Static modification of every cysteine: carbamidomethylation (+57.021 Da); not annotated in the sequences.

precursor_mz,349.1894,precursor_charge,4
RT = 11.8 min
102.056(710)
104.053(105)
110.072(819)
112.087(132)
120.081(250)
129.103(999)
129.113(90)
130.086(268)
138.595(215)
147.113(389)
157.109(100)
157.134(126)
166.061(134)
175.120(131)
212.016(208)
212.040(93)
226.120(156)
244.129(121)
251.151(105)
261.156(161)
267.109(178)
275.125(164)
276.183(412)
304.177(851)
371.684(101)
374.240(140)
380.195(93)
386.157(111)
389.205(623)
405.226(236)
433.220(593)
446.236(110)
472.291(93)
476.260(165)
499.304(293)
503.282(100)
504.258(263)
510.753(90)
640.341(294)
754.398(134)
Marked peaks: Imm-E at 102.056, Imm-H at 110.072, Imm-R-NH3 at 112.087, Imm-F at 120.081, y1-H2O at 129.103, a1 at 129.113, y1-NH3 at 130.086, y1 at 147.113, y2-NH3 at 244.129, int. IH at 251.151, y2 at 261.156, int. HE at 267.109, int. HH at 275.125, a2 at 276.183, b2 at 304.177, y3 at 374.240, y6-H2O²⁺ at 380.195, y6²⁺ at 389.205, a3 at 405.226, b3 at 433.220, b7²⁺ at 446.236, a4 at 476.260, y4 at 503.282, b4 at 504.258, b8²⁺ at 510.753, y5 at 640.341, b6 at 754.398
ID: RFEAIHHELNK
Confidence: near certain
Molecular formula: C62H96N20O17
Calculated monoisotopic mass: 1392.7262 Da
Matched intensity: 82%
Bond coverage: 9 of 10
Taxon: Homo sapiens
Neutral mass: 1392.728 Da
Residues whose order the peaks leave open: R1-F2

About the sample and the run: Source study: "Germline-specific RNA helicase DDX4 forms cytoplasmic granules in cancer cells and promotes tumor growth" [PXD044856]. Organism(s): Homo sapiens. Experimental condition: treatment: anti-DDX4 immunoprecipitation; extract: immunoprecipitate. For digestion, trypsin was used. Spectra from LTQ Orbitrap Elite, fragmentation method HCD.